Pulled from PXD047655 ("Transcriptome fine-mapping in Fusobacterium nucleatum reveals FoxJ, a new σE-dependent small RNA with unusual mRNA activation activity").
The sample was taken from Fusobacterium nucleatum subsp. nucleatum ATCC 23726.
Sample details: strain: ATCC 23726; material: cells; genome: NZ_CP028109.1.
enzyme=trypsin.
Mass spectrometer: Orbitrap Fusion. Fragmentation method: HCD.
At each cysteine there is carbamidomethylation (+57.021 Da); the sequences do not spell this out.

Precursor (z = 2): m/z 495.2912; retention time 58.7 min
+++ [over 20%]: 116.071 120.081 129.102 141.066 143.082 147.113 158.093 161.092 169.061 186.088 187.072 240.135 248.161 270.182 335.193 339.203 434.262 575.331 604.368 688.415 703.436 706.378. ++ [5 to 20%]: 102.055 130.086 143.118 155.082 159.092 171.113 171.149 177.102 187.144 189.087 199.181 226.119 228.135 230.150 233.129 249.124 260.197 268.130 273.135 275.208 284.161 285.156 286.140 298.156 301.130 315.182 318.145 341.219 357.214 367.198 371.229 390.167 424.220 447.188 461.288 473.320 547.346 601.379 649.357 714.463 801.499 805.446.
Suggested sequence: STILNWKK
Chance of being right: 98%
Molecular formula: C46H76N12O12; Calculated mass: 988.5706 Da; Precursor mass error: -2.7 ppm; Intensity explained: 20%; Protein: ABC transporter, solute-binding protein (potD, D5RAM6); Location: 194-201; Species: Fusobacterium nucleatum; Measured neutral mass: 988.568 Da
Ions assigned: 129.102 y(1)-H2O | 147.113 y(1) | 688.415 y(5) | 161.092 a(2) | 575.331 y(4) | 189.087 b(2) | 130.086 y(1)-NH3 | 801.499 y(6) | 275.208 y(2) | 284.161 b(3)-H2O | 461.288 y(3) | 159.092 immonium W
Likely interfering peptide: EGVVGIVSTK/2 at m/z 494.79, with 187.072 b(2) | 248.161 y(2) | 286.140 b(3) | 335.193 y(3) | 434.262 y(4) | 547.346 y(5) | 604.368 y(6) | 703.436 y(7)